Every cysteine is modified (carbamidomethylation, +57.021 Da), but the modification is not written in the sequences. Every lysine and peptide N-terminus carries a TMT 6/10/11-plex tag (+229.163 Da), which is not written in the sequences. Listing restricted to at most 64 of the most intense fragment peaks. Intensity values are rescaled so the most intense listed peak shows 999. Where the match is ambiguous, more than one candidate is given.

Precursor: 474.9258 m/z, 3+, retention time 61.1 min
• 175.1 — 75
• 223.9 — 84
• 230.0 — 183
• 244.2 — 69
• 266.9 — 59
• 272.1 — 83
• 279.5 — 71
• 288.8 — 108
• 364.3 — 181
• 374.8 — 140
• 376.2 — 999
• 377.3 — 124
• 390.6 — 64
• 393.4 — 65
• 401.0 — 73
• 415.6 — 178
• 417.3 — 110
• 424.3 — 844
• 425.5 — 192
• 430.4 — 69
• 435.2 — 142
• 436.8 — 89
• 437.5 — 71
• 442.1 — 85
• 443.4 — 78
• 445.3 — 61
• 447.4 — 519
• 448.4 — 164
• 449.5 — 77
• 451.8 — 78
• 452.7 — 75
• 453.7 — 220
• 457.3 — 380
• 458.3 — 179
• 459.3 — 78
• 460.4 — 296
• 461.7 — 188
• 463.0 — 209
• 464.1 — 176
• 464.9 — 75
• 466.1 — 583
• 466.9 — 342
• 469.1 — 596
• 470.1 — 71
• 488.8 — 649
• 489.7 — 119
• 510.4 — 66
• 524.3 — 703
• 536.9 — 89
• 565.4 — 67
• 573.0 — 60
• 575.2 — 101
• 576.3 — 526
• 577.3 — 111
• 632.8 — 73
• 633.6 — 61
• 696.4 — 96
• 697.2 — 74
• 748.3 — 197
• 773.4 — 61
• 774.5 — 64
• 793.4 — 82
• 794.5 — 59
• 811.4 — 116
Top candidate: CGEVESVGK (50%); or M[Oxidation]SRARGALCR (5%)
Peak labels (first sequence): 376.2 y1, 266.9 y3(2+), 748.3 y5, 374.8 y5(2+), 424.3 y6(2+), 488.8 y7(2+), 447.4 b2, 576.3 b3, 524.3 b8(2+), 469.1 precursor-H2O(3+), 377.3 y1+i, 448.4 b2+i, 577.3 b3+i

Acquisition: The sample originates from Homo sapiens. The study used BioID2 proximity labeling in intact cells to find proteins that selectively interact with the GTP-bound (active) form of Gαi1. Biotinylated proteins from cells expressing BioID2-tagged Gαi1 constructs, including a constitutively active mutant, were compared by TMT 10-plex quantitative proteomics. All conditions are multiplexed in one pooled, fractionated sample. Enzyme: trypsin. Peptides were fragmented with CID and the spectra were recorded on Orbitrap Fusion. Fragment masses are of low resolution, good to about 0.5 m/z.